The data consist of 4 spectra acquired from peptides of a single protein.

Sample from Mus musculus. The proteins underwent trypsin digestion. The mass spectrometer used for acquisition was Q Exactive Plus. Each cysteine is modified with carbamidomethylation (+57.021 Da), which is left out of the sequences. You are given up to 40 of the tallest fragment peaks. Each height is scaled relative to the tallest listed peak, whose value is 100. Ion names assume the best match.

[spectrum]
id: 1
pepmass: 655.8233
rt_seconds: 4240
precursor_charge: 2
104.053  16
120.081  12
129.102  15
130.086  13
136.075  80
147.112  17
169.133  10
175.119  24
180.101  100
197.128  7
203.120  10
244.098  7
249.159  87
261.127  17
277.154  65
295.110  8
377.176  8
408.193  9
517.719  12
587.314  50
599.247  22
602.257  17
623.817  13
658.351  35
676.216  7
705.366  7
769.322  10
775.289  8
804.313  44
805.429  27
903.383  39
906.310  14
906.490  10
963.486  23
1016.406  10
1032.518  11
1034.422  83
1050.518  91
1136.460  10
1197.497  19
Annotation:
- y1+ +R, 175.12
- y3+ +SD, 377.18
- y5+ +PI, 587.31
- y6+ +A, 658.35
- y9+ +GTF, 963.49
- y10+ +S, 1050.52
- b2+ +IM[+15.9949], 261.13
- y10-H2O+, 1032.52
- b2-CH4SO+, 197.13
- imm M, 104.05
- imm F, 120.08
Suggested sequence: IM[+15.9949]SGTFAPISDR (confident, 99%)

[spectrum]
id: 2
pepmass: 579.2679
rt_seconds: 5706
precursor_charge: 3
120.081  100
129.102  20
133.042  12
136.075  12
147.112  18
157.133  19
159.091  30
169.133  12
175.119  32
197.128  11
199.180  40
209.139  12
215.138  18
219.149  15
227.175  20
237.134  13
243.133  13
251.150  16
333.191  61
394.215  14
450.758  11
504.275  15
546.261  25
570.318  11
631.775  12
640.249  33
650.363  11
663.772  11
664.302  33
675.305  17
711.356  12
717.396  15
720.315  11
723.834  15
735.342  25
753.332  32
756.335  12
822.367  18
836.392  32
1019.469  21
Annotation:
- y1+ +R, 175.12
- y4+ +LTD, 504.28
- y5+ +C, 664.30
- y6+ +A, 735.34
- y7+ +T, 836.39
- b2+ +HV, 237.13
- b6+, 640.25
- b7+ +L, 753.33
- b13++, 723.83
- a2+, 209.14
- imm F, 120.08
- imm C(cam), 133.04
Suggested sequence: HVACGDLFTACLTDR (confident, 99%)

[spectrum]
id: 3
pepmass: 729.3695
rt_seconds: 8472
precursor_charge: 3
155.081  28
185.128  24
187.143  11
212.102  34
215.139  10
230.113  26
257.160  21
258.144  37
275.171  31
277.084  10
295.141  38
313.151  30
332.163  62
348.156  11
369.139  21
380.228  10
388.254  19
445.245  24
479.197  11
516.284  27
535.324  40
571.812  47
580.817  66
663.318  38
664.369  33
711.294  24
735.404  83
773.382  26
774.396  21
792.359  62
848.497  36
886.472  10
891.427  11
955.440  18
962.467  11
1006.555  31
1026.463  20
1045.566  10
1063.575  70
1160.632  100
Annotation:
- y2+ +QK, 275.17
- y3+ +I, 388.25
- y4+ +F, 535.32
- y5+ +E, 664.37
- y6+ +A, 735.40
- y7+ +L, 848.50
- y9+ +GT, 1006.56
- y10+ +G, 1063.58
- y11+ +P, 1160.63
- y11++, 580.82
- b2+ +AL, 185.13
- b3+ +M[+15.9949], 332.16
- b4+ +I, 445.25
- b5+ +A, 516.28
- b6+ +M[+15.9949], 663.32
- b7+ +E, 792.36
- b9+ +YA, 1026.46
- y2-H2O+, 257.16
- y2-NH3+, 258.14
- y10-H2O+, 1045.57
- y11-H2O++, 571.81
- b8-CH4SO+, 891.43
- b9-CH4SO+, 962.47
- int(PG), 155.08
- int(TL-CO), 187.14
- int(PGG), 212.10
- int(TL), 215.14
- int(M[+15.9949]E), 277.08
- int(PGGT), 313.15
- int(AEF), 348.16
- int(M[+15.9949]IAM[+15.9949]), 479.20
Suggested sequence: ALM[+15.9949]IAM[+15.9949]EYAPGGTLAEFIQK (confident, 99%)

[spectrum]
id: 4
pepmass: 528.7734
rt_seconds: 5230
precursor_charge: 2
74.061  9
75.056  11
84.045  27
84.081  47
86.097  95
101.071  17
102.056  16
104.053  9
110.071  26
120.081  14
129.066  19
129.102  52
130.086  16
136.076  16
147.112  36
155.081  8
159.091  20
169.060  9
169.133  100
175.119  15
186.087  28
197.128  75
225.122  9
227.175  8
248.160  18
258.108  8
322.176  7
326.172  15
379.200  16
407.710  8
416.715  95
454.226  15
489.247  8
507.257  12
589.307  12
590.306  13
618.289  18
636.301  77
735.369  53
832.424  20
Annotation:
- y1+ +K, 147.11
- y2+ +T, 248.16
- y3+ +M, 379.20
- y4+ +Q, 507.26
- y5+ +E, 636.30
- y6+ +V, 735.37
- y7+ +P, 832.42
- y7++, 416.72
- b2+ +[-17.0265]-QI, 225.12
- b3+ +P, 322.18
- y1-H2O+, 129.10
- y1-NH3+, 130.09
- y4-H2O+, 489.25
- y5-H2O+, 618.29
- y7-H2O++, 407.71
- a1+, 84.05
- a2+, 197.13
- int(EQ), 258.11
- int(PVE), 326.17
- int(PVEQ), 454.23
- imm T, 74.06
- imm K-NH3, 84.08
- imm L/I, 86.10
- imm Q, 101.07
- imm E, 102.06
- imm M, 104.05
Suggested sequence: [-17.0265]-QIPVEQMTK (confident, 99%)

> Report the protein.
Serine/threonine-protein kinase Nek8 (Nek8, Q91ZR4).

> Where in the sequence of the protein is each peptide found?
QIPVEQMTK (34-42), ALMIAMEYAPGGTLAEFIQK (75-94), IMSGTFAPISDR (215-226), HVACGDLFTACLTDR (401-415).

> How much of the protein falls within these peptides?
56 of its 698 residues (8%).